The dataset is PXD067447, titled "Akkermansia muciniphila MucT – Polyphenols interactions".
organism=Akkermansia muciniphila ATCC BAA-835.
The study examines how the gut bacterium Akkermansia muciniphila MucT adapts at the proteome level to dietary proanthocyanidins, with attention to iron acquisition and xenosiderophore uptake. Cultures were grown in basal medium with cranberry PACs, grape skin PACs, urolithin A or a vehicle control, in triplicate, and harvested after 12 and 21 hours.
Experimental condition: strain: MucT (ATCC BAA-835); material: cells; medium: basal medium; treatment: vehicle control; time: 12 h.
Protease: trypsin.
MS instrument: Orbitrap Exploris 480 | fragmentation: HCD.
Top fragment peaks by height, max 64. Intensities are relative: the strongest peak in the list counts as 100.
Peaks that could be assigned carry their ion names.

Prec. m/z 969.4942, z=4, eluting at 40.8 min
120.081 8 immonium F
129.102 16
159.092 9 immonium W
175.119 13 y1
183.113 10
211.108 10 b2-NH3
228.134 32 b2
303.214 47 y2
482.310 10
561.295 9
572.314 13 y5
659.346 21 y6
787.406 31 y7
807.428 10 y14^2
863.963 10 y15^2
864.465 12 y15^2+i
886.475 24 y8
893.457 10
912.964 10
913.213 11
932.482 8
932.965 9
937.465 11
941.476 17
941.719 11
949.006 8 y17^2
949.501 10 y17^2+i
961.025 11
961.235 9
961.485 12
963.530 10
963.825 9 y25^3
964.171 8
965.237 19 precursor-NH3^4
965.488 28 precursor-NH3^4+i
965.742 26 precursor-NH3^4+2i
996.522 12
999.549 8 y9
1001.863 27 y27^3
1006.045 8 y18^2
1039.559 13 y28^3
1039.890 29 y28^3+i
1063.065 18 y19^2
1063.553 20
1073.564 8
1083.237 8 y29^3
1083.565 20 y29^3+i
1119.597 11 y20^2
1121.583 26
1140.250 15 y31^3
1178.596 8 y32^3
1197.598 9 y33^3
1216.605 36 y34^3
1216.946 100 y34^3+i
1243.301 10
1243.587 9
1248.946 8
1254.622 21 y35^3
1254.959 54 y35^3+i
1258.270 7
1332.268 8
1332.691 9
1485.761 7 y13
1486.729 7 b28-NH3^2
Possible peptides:
#1 INGGDGNMIGGRFNAYLNNGILKGENWLVQSGPDKR (99%)
Theoretical neutral mass: 3873.9333 Da | Explained intensity: 71% | Backbone bonds with an ion: 23 of 35 | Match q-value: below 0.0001 | Neutral mass: 3873.948 Da